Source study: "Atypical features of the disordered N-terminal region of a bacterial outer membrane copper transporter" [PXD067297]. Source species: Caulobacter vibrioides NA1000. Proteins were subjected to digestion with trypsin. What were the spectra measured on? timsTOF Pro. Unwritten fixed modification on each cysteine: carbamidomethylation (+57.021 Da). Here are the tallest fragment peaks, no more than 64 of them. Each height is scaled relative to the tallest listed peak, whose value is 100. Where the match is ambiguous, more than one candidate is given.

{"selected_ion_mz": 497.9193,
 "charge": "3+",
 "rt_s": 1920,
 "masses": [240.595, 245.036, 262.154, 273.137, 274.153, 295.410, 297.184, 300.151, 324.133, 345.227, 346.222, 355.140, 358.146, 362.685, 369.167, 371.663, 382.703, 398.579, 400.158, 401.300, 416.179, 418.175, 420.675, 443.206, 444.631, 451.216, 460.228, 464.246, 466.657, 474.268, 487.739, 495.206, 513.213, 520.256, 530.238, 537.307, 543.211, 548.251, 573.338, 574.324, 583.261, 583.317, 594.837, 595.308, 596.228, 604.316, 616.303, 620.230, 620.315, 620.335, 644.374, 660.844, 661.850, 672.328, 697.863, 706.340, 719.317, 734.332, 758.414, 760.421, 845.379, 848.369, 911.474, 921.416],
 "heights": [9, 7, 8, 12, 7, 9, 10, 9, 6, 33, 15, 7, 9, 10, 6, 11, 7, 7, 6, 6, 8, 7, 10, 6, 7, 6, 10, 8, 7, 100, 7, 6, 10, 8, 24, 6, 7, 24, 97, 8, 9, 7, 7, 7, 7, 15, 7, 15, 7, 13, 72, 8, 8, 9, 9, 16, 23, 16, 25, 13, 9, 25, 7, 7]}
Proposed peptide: GKGSSMWNAVEAVR 0.90
Molecular formula: C63H102N20O20S; Theoretical neutral mass: 1490.7300 Da; Mass error: +4.1 ppm; Intensity explained: 51%; Species: Caulobacter vibrioides; Measured neutral mass: 1490.736 Da
Annotated peaks: 345.23: y3 | 474.27: y4 | 573.34: y5 | 644.37: y6 | 758.41: y7 | 548.25: b6 | 734.33: b7 | 848.37: b8 | 464.25: y8-NH3++ | 616.30: y11-H2O++ | 530.24: b6-H2O | 416.18: b8-NH3++ | 520.26: a6 | 706.34: a7